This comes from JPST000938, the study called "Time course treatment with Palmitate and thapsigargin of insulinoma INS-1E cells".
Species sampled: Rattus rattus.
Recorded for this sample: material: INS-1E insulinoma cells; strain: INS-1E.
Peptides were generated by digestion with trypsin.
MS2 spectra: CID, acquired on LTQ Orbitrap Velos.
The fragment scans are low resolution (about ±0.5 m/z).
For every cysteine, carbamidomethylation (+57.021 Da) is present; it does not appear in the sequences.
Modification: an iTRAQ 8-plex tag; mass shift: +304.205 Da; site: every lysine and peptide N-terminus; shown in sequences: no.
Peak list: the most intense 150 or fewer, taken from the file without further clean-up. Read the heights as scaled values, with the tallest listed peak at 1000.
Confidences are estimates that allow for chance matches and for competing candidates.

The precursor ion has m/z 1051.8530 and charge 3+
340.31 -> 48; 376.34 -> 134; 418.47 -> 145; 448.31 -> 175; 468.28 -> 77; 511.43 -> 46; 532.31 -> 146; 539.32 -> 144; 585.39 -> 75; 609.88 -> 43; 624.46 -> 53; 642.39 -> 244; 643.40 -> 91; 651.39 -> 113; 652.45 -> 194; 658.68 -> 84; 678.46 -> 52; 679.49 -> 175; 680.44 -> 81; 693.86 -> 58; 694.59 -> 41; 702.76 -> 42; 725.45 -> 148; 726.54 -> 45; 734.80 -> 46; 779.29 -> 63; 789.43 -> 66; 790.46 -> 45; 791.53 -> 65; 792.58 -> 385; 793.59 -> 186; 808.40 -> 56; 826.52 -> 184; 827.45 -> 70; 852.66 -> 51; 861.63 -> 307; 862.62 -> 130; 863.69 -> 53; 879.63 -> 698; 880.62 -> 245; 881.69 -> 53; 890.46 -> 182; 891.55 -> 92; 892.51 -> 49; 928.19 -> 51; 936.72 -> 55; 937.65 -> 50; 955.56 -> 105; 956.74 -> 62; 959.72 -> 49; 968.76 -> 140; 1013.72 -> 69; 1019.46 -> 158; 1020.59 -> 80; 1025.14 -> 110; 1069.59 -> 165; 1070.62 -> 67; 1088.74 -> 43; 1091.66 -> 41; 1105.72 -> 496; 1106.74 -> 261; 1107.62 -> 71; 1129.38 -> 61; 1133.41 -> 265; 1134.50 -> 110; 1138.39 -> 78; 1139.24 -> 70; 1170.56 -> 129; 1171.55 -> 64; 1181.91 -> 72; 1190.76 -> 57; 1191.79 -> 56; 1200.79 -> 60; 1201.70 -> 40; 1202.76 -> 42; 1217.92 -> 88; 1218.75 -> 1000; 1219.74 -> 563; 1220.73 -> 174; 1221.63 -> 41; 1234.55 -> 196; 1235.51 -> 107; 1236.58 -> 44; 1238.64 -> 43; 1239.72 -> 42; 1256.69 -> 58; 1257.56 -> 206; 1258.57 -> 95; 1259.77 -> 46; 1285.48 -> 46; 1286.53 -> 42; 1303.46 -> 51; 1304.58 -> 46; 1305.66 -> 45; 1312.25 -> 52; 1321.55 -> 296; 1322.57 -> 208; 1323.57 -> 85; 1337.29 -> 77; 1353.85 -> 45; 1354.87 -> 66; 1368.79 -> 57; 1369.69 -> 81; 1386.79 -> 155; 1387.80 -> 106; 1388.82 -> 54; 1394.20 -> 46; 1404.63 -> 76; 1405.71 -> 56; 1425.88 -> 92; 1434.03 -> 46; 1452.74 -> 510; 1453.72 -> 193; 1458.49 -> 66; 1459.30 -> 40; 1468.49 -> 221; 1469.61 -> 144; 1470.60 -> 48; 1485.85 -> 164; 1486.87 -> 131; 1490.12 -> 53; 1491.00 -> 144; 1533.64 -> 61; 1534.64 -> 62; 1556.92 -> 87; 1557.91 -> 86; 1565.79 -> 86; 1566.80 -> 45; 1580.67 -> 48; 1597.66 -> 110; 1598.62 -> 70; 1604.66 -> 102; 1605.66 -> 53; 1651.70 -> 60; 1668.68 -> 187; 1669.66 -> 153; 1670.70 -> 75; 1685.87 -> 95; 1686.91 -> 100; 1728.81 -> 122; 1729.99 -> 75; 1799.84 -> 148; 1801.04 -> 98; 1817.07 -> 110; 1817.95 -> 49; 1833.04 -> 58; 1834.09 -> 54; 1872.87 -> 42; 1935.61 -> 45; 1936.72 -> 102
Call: LNFLSPELPAVAEFSTNETM[+15.9949]GHSADR, probability 99%
PTMs: oxidation on M20
Monoisotopic mass: 3152.5391 Da
Precursor mass error: -0.6 ppm
Explained intensity: 53%
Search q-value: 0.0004
Protein match: Trifunctional enzyme subunit beta, mitochondrial (Hadhb, Q60587)
Position in protein: 205-230
Order not fixed by the main ion series: P6-E7, P9-A10, S23-R26
Interpreted peaks: 448.31 = y4, 585.39 = y5, 642.39 = y6, 789.43 = y7, 890.46 = y8, 1019.46 = y9, 1133.41 = y10, 1234.55 = y11, 1321.55 = y12, 1597.66 = y14, 1668.68 = y15, 968.76 = y18²⁺, 1025.14 = y19²⁺, 418.47 = b1, 532.31 = b2, 679.49 = b3, 792.58 = b4, 879.63 = b5, 1105.72 = b7, 1218.75 = b8, 1386.79 = b10, 1485.85 = b11, 1556.92 = b12, 1685.87 = b13, 1833.04 = b14, 1256.69 = b20²⁺, 1353.85 = b22²⁺, 1580.67 = y14-NH3, 1651.70 = y15-NH3, 861.63 = b5-H2O, 1200.79 = b8-H2O, 643.40 = y6+i, 680.44 = b3+i, 793.59 = b4+i, 880.62 = b5+i, 891.55 = y8+i, 1020.59 = y9+i, 1106.74 = b7+i, 1134.50 = y10+i, 1219.74 = b8+i, 1235.51 = y11+i, 1322.57 = y12+i, 1387.80 = b10+i, 1486.87 = b11+i, 1557.91 = b12+i, 1598.62 = y14+i, 1669.66 = y15+i, 1686.91 = b13+i, 1834.09 = b14+i